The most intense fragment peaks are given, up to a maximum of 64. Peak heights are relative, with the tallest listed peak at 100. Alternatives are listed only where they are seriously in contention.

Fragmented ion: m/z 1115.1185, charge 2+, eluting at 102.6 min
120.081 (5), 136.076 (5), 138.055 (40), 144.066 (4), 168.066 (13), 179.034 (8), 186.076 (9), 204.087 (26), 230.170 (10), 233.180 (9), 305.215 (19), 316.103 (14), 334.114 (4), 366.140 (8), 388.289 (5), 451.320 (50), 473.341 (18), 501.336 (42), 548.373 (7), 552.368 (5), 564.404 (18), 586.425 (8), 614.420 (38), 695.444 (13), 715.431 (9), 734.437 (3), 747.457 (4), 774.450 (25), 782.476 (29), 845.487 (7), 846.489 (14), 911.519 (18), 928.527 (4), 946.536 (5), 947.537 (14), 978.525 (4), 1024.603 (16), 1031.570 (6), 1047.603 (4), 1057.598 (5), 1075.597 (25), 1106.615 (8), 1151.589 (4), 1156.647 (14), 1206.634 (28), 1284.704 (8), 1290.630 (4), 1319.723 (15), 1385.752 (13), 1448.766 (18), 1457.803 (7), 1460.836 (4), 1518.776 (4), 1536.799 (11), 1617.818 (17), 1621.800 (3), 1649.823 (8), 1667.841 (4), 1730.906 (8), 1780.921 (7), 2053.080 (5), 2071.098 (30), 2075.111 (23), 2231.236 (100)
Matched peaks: 305.215 is tag ion, 451.320 is y1, 473.341 is a2, 501.336 is b2, 564.404 is y2, 586.425 is a3, 614.420 is b3, 695.444 is y3, 774.450 is b4, 782.476 is y4, 845.487 is b5, 911.519 is y5, 928.527 is b6-H2O, 946.536 is b6, 1024.603 is y6, 1106.615 is prec-NH3^2+
Candidate: [TMTpro]-PVIC[Carbamidomethyl]ATQMLESMIK[TMTpro] [0.99]
Modifications: a TMTpro tag on the N-terminus, carbamidomethylation on C4 and a TMTpro tag on K14 | Molecular formula: C85[13C]14H171N19[15N]4O27S3 | Precursor mass error: -0.2 ppm | Explained intensity: 35% | Residues the ladder does not order: P1-V2, Q7-M8

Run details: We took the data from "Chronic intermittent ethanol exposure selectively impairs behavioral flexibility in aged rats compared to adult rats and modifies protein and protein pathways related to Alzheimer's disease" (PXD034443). Species of origin: Rattus norvegicus. Sample details: material: hippocampus; time: aged (70 weeks old at start); tmt mix: ethanol gavage and water gavage rats; fraction: 22. Enzyme used for proteolysis: trypsin. The instrument in this experiment was Q Exactive HF.